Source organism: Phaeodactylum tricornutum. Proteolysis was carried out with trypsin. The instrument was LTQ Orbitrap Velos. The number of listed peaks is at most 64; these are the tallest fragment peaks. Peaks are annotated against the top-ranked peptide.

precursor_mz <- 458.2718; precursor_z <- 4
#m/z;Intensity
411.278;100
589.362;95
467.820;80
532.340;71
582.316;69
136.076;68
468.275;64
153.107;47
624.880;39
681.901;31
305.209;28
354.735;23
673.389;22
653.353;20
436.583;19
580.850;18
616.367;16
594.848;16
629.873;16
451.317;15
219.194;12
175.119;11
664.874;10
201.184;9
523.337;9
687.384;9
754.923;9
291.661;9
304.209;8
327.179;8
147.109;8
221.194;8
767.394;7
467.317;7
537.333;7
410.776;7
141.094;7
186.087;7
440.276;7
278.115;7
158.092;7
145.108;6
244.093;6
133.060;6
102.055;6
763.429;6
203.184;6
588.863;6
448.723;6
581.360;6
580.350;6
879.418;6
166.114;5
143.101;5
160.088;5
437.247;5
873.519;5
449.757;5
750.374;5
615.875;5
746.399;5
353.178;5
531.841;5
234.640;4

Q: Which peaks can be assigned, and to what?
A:
Imm-E 102.055
Imm-Y 136.076
y1-NH3 158.092
y1 175.119
int. NA 186.087
int. NE 244.093
y2++ 304.209
cleaved tag 305.209
y3++ 354.735
y4++ 411.278
a1 440.276
y5++ 467.820
b1 468.275
y6-H2O++ 523.337
y6++ 532.340
y7-H2O++ 580.350
y7-NH3++ 580.850
b2 582.316
y7++ 589.362
y8-H2O++ 615.875
y8-NH3++ 616.367
y8++ 624.880
b3 653.353
y9-NH3++ 673.389
y9++ 681.901
b4-NH3 750.374
b4 767.394
b5-NH3 879.418

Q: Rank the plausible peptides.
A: [+304.2054]-YNANELLTK[+304.2054]R
P(correct): 99%